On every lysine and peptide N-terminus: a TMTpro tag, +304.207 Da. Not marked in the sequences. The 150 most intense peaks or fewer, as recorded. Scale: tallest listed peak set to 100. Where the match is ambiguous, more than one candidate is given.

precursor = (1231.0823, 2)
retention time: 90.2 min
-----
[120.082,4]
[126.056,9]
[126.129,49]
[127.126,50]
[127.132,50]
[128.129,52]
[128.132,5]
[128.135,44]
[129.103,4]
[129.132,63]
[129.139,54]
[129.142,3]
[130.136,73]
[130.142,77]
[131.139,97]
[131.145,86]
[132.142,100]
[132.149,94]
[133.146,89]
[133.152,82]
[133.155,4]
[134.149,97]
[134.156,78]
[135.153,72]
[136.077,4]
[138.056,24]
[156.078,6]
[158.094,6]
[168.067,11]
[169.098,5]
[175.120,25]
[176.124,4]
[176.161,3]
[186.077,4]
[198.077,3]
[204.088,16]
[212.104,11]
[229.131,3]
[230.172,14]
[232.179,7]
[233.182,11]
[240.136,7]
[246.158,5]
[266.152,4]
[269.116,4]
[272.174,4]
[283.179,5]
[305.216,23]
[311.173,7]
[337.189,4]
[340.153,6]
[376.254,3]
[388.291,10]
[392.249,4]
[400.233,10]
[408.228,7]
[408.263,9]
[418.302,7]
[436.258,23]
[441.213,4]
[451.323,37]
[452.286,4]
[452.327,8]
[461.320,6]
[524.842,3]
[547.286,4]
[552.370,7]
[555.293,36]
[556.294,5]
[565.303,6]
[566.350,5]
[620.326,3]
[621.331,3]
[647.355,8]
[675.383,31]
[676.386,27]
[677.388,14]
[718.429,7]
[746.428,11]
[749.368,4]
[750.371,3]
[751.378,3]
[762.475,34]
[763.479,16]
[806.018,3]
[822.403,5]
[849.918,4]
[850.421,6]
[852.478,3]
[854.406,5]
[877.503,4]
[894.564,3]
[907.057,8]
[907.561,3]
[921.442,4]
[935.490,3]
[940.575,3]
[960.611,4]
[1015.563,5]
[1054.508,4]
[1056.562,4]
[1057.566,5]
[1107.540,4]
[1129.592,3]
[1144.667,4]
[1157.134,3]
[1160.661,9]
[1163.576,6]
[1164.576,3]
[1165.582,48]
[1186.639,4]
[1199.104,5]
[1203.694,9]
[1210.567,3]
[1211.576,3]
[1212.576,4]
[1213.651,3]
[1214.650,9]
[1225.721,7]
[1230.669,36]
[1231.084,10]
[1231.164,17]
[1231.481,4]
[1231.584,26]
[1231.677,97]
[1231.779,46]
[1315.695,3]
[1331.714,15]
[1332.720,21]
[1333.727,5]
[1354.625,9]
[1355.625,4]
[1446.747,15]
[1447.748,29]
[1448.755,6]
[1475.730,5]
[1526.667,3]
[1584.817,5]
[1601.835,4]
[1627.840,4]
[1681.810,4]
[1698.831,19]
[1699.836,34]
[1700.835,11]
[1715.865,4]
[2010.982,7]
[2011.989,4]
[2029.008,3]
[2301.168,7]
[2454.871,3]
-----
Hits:
1) MEQELGDEEYTGVEATEAR	strong
Modifications: only the fixed ones
Molecular formula: C96[13C]7H162N24[15N]2O41S
Precursor mass error: +8.7 ppm
Intensity explained: 58%
Protein match: Guanine nucleotide exchange protein SMCR8 (Smcr8, Q3UMB5)
Location: 428-446
Residues whose order the peaks leave open: Q3-E4, G6-D7, E8-E14, A15-E17
Peak annotations:
126.129: reporter ion
127.126: reporter ion
127.132: reporter ion
128.129: reporter ion
128.132: reporter ion
128.135: reporter ion
129.132: reporter ion
129.139: reporter ion
129.142: reporter ion
130.136: reporter ion
130.142: reporter ion
131.139: reporter ion
131.145: reporter ion
132.142: reporter ion
132.149: reporter ion
133.146: reporter ion
133.152: reporter ion
133.155: reporter ion
134.149: reporter ion
134.156: reporter ion
135.153: reporter ion
136.077: immonium Y
158.094: y1-NH3+
175.120: y1+
176.124: y1+ iso1
229.131: y2-NH3+
246.158: y2+
305.216: intact tag
408.263: a1+
436.258: b1+
547.286: y5+
565.303: b2+
822.403: b4+
935.490: b5+
1107.540: b7+
1231.084: precursor++
1231.584: precursor++ iso1
1354.625: y12+
1355.625: y12+ iso1
1526.667: y14+

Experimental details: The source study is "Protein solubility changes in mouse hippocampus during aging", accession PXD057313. Source species: Mus musculus. Experimental condition: run type: fraction series; material: hippocampus; fraction: 8. The proteins were cleaved with trypsin. How were the spectra acquired? On Orbitrap Exploris 480, using HCD.